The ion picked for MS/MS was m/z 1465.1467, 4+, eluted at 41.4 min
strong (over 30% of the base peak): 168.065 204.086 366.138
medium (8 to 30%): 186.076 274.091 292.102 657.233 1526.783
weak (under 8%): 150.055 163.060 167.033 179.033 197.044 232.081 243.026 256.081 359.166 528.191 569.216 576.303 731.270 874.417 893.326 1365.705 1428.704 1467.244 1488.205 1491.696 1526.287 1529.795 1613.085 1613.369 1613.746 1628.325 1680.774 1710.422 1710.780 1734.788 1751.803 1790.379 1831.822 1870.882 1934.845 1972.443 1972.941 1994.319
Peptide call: unidentified

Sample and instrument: Tissue samples come in paired C and N pieces from nine donors (G2–G10), possibly cancer and adjacent normal tissue. Plasma and RB samples were processed in triplicate with additional pretreatment variants (SMSC, RPR). The digest was prepared with trypsin. Fragment ions were generated by HCD.